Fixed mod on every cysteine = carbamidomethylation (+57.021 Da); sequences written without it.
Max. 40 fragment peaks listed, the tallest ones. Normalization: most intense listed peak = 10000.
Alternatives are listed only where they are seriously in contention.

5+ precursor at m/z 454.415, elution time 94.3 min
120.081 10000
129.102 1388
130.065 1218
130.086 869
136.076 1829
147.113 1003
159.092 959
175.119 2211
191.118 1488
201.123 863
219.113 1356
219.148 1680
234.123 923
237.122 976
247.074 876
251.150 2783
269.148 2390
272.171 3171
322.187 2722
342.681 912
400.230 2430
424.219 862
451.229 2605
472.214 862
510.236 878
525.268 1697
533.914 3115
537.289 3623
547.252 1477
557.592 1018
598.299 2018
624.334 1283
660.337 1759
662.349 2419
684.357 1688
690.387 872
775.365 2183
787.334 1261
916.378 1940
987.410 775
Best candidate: LHAEFAAERDWEQ(+0.98)FHQPR
Match confidence: good
Lower-ranked matches: LHAEFAAERDWEQFHQPR isolated at M+1, speculative
Either deamidation, or the instrument picked a heavier isotope.
Modifications: deamidation on Q13; Calculated mass: 2267.0508 Da; Bond coverage: 11 of 17; Taxon: Homo sapiens
What each peak is, taking the likeliest candidate: {"120.081": "immonium F", "159.092": "immonium W", "175.119": "y_1", "191.118": "FA-28 internal", "219.113": "FA internal", "251.150": "b_2", "269.148": "y_4(2+)", "272.171": "y_2", "322.187": "b_3", "342.681": "y_5(2+)", "400.230": "y_3", "451.229": "b_4", "472.214": "AERD internal", "510.236": "y_11(3+)", "533.914": "y_12(3+)", "537.289": "y_4", "557.592": "y_13(3+)", "598.299": "b_5", "684.357": "y_5"}

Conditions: Species sampled: Homo sapiens. Enzyme: trypsin. Note that fragmentation was by HCD.